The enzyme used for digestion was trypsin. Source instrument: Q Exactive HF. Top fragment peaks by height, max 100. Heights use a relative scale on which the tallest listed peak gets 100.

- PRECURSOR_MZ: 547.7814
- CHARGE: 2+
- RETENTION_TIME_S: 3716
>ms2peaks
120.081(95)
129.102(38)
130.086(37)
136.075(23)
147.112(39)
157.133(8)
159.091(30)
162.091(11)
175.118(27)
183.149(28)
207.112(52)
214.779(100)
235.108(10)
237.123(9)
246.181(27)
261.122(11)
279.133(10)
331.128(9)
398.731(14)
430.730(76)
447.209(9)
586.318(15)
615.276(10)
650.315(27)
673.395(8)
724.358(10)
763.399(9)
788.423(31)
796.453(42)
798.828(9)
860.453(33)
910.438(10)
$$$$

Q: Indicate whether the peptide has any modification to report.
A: Yes. To report: oxidation on M5.

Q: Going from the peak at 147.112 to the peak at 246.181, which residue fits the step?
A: A difference of 99.069 is observed; it matches valine (V), residue mass 99.068.

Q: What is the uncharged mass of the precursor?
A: 1093.548 Da, where the mass equals 2 times (m/z − 1.00728).

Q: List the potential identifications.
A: FSPIM(+15.99)QEVK [near certain, 99%]

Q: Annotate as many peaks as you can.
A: 120.081 (immonium F), 129.102 (y1-H2O), 130.086 (y1-NH3), 147.112 (y1), 207.112 (a2), 235.108 (b2), 246.181 (y2), 398.731 (y7-CH4SO++), 430.730 (y7++), 586.318 (y5-CH4SO), 615.276 (internal PIM(+15.99)QE), 650.315 (y5), 763.399 (y6), 796.453 (y7-CH4SO), 860.453 (y7)

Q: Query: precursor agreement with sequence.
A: The error is +0.4 ppm relative to the theoretical m/z of 547.7812.